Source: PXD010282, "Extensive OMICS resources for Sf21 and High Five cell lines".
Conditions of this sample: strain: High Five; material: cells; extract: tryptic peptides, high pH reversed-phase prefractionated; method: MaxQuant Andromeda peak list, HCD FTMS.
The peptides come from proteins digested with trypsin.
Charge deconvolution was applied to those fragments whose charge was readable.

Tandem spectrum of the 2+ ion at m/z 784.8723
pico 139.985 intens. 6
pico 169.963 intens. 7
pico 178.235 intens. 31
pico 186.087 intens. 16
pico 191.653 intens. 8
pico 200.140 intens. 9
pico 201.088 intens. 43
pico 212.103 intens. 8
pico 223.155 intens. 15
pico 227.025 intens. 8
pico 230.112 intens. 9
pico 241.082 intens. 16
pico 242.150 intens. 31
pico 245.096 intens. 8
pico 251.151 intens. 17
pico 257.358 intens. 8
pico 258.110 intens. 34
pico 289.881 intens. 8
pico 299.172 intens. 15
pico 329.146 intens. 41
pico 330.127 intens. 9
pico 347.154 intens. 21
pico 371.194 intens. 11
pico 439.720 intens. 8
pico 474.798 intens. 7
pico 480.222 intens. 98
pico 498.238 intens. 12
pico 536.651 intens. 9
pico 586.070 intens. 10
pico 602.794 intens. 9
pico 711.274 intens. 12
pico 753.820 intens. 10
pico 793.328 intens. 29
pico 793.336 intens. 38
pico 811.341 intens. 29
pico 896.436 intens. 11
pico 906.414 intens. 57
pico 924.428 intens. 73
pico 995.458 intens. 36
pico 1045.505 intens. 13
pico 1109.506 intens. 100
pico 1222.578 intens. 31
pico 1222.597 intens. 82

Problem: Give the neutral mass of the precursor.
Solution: Evaluating 2 × (m/z − 1.00728) gives 1567.730 Da.

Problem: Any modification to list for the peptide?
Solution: Yes: oxidation on M6.

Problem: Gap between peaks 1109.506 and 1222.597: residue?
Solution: Between the peaks lies a gap of 113.091, matching leucine or isoleucine (L/I), for which the residue mass is 113.084.

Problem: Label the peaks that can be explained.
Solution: 186.087 [int(AN)], 201.088 [y2-H2O], 223.155 [a2], 242.150 [int(LQ)], 245.096 [int(PM[Oxidation])], 251.151 [b2], 258.110 [int(QE)], 299.172 [int(IAN)], 329.146 [y3-H2O], 330.127 [y3-NH3], 347.154 [y3], 371.194 [int(LQE)], 480.222 [b4], 498.238 [b9(2+)], 602.794 [b11-H2O(2+)], 793.328 [b7-H2O], 811.341 [b7], 896.436 [a8], 906.414 [b8-H2O], 924.428 [b8], 995.458 [b9], 1045.505 [b10-CH4SO], 1109.506 [b10], 1222.597 [b11]

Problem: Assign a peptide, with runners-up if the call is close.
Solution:
1) HINDPM[Oxidation]SIANLQEA (prob. 90%)
2) HINDP[Oxidation]MSIANLQEA (prob. 10%)
Too few site-determining ions to place the modification firmly.

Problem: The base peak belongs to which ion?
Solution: The signal at m/z 1109.506 corresponds to b10, namely the first 10 residues (HINDPMSIAN), charge 1+.

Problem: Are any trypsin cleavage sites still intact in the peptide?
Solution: Missed sites: 0.